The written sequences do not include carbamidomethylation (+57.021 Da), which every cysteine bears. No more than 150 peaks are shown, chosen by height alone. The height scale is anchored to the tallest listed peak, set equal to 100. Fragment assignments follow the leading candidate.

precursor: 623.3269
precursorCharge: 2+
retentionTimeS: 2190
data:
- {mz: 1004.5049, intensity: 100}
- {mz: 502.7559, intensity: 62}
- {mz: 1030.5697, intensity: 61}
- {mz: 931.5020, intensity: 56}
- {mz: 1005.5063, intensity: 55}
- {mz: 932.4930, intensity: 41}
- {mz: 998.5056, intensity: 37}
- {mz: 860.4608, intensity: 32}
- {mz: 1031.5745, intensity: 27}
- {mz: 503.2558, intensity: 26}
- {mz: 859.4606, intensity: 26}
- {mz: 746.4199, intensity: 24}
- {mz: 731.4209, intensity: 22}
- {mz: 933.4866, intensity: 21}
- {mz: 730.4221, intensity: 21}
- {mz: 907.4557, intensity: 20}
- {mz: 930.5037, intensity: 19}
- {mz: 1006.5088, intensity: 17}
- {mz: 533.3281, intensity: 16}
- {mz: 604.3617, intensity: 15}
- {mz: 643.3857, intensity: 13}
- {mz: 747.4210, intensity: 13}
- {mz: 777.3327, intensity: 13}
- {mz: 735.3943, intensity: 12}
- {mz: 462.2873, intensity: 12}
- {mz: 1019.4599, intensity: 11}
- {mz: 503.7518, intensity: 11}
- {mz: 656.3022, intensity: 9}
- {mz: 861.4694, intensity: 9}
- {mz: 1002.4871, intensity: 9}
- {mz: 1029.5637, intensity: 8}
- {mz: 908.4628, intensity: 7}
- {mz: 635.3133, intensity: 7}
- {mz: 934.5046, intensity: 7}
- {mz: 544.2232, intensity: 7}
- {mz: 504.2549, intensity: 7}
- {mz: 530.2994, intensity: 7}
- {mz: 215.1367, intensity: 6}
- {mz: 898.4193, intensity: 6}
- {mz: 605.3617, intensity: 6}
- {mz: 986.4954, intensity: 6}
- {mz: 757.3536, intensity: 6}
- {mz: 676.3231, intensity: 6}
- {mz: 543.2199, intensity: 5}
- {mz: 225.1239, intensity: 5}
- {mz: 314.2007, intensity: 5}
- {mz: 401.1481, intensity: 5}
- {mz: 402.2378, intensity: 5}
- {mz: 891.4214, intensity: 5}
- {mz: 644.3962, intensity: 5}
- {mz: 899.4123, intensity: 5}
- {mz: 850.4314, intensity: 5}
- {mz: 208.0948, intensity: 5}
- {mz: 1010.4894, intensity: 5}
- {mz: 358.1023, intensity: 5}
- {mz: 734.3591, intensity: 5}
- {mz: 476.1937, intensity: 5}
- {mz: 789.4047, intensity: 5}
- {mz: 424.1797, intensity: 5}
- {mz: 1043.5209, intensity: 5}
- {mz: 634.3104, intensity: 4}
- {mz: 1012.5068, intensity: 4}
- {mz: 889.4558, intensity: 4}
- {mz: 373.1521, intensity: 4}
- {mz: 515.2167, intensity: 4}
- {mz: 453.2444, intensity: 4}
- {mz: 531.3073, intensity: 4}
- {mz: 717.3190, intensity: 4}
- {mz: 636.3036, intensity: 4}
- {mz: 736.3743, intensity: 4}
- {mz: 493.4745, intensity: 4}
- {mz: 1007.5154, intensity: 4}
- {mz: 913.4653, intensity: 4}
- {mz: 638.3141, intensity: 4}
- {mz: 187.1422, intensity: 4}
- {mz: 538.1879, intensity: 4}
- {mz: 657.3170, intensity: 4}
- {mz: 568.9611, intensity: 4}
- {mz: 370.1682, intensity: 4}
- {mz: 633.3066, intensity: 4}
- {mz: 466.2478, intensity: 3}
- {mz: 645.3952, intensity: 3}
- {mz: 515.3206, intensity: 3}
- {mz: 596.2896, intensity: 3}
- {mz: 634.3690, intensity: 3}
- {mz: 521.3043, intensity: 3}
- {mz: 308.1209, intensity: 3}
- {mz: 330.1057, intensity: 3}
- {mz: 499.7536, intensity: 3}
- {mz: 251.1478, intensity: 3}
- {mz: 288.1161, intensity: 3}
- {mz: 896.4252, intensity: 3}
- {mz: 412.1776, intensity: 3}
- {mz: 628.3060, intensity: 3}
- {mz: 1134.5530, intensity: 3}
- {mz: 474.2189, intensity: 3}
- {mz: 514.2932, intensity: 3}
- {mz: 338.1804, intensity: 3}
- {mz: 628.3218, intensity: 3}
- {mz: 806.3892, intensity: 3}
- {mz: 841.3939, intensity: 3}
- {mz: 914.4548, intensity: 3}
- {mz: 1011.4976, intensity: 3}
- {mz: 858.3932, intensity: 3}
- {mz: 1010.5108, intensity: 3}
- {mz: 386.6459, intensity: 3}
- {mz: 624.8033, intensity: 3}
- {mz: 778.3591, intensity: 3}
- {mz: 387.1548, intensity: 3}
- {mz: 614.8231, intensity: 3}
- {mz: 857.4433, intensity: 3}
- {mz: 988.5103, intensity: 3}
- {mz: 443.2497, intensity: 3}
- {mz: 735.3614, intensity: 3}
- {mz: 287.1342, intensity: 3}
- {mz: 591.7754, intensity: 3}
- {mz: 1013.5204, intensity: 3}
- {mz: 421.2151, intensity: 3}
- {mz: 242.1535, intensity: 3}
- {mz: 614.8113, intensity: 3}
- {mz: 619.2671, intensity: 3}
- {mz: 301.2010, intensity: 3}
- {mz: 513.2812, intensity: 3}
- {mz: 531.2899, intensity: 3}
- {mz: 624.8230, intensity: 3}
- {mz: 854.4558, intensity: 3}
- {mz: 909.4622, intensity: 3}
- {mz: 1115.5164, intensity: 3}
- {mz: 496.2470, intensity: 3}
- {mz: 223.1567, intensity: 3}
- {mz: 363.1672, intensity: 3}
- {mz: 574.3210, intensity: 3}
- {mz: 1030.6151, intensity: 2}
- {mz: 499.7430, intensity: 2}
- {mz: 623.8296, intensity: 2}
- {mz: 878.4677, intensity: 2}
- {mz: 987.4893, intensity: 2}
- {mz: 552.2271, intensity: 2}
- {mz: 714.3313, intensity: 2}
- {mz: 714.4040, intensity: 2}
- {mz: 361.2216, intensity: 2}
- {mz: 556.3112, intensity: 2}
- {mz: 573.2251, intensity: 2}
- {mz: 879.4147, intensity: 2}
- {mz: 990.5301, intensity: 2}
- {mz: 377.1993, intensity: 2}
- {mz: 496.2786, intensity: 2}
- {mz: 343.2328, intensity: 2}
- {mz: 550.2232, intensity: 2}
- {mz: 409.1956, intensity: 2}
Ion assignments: 225.12 is b2-NH3, 242.15 is b2, 401.15 is int. PGDM, 462.29 is y4, 502.76 is y10 2+, 503.26 is y10 2+ isotope, 515.32 is y5-H2O, 533.33 is y5, 543.22 is int. PGDMAA, 604.36 is y6, 605.36 is y6 isotope, 614.81 is precursor-NH3 2+, 735.39 is y7, 850.43 is y8, 889.46 is y9-H2O, 907.46 is y9, 908.46 is y9 isotope, 909.46 is y9 2nd isotope, 986.50 is y10-H2O, 998.51 is b10, 1004.50 is y10, 1005.51 is y10 isotope, 1006.51 is y10 2nd isotope, 1007.52 is y10 3rd isotope, 1115.52 is y11-NH3
Best match: LQPGDMAAITTK
Estimated confidence: 0.99
Calculated mass: 1244.6435 Da; Backbone bonds with an ion: 8 of 11; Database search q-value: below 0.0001; Protein: Superkiller complex protein 2 (SKIC2, Q15477); Position in protein: 920-931

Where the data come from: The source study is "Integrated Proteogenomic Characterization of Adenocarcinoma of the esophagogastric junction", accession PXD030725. The sample was taken from Homo sapiens. Recorded for this sample: material: esophagogastric junction tissue. The protease used was trypsin. Mass spectrometer used: autoflex.